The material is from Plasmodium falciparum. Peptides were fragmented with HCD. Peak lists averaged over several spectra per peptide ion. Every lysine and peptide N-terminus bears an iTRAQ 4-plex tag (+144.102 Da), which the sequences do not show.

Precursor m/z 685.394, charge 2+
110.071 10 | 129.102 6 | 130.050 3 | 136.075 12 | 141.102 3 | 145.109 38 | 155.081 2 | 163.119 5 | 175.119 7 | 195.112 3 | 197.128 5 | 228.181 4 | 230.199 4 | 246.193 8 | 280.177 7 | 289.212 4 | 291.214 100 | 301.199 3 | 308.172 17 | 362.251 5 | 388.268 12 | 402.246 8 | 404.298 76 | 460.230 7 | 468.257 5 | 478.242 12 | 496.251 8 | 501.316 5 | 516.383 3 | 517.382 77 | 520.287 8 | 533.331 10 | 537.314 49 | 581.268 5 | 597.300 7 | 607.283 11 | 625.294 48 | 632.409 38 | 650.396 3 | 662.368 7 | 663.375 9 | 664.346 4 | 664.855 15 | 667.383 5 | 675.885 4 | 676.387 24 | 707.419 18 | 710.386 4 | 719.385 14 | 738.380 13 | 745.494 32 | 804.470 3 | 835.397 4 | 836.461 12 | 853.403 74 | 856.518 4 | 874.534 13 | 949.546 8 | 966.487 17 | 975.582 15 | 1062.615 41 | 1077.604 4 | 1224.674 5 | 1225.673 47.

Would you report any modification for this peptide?
No.

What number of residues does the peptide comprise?
It contains 9 residues.

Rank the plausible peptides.
YSTELDILK, 99%

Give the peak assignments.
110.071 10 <unknown> | 129.102 6 <unknown> | 130.050 3 <unknown> | 136.075 12 <Imm-Y> | 141.102 3 <unknown> | 145.109 38 <intact tag> | 155.081 2 <unknown> | 163.119 5 <unknown> | 175.119 7 <unknown> | 195.112 3 <unknown> | 197.128 5 <unknown> | 228.181 4 <unknown> | 230.199 4 <unknown> | 246.193 8 <unknown> | 280.177 7 <a1+> | 289.212 4 <unknown> | 291.214 100 <y1+> | 301.199 3 <unknown> | 308.172 17 <b1+> | 362.251 5 <unknown> | 388.268 12 <unknown> | 402.246 8 <unknown> | 404.298 76 <y2+> | 460.230 7 <unknown> | 468.257 5 <a3+> | 478.242 12 <b3-H2O+> | 496.251 8 <b3+> | 501.316 5 <unknown> | 516.383 3 <unknown> | 517.382 77 <y3+> | 520.287 8 <unknown> | 533.331 10 <unknown> | 537.314 49 <unknown> | 581.268 5 <unknown> | 597.300 7 <a4+> | 607.283 11 <b4-H2O+> | 625.294 48 <b4+> | 632.409 38 <y4+> | 650.396 3 <unknown> | 662.368 7 <unknown> | 663.375 9 <unknown> | 664.346 4 <unknown> | 664.855 15 <unknown> | 667.383 5 <unknown> | 675.885 4 <unknown> | 676.387 24 <precursor-H2O++> | 707.419 18 <unknown> | 710.386 4 <a5+> | 719.385 14 <unknown> | 738.380 13 <b5+> | 745.494 32 <y5+> | 804.470 3 <unknown> | 835.397 4 <b6-H2O+> | 836.461 12 <unknown> | 853.403 74 <b6+> | 856.518 4 <y6-H2O+> | 874.534 13 <y6+> | 949.546 8 <unknown> | 966.487 17 <b7+> | 975.582 15 <y7+> | 1062.615 41 <y8+> | 1077.604 4 <unknown> | 1224.674 5 <unknown> | 1225.673 47 <unknown>.

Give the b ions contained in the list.
b1, b3, b4, b5, b6 and b7.